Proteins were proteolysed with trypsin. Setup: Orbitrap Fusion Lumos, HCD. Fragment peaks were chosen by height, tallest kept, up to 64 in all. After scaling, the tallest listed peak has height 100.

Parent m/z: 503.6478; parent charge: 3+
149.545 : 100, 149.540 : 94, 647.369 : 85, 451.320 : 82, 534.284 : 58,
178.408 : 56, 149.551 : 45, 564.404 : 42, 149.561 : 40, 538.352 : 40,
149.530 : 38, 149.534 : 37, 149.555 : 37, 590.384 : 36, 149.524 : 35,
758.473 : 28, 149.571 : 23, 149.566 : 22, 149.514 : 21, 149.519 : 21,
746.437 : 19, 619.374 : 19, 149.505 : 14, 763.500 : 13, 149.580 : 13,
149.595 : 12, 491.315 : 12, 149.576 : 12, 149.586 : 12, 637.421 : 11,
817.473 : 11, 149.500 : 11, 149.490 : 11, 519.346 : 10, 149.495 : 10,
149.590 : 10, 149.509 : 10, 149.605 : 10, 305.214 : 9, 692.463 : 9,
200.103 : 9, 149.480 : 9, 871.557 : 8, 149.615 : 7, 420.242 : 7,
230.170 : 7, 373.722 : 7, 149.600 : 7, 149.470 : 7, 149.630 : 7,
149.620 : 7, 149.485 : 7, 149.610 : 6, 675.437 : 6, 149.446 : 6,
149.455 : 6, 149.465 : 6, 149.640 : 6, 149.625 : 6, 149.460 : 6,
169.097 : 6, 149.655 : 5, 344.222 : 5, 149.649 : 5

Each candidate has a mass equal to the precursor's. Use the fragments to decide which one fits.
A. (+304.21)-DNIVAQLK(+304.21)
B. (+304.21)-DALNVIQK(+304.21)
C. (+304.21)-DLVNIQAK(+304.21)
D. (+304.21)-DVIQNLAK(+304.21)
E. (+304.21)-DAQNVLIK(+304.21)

Answer A: (+304.21)-DNIVAQLK(+304.21). b and y ions that find a matching peak: 9 for A, 4 for B, 4 for C, 2 for D and 3 for E.

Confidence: 99%
Peak assignments: 647.369 is b3; 451.320 is y1; 534.284 is b2; 564.404 is y2; 746.437 is b4; 619.374 is a3; 763.500 is y4; 817.473 is b5; 305.214 is tag ion; 692.463 is y3; 420.242 is b1; 675.437 is y3-NH3
Likely also present: (+304.21)-TIAPALVSK(+304.21) (3+), giving 519.346 is b2; 538.352 is y2; 590.384 is b3; 637.421 is y3; 758.473 is b5; 871.557 is b6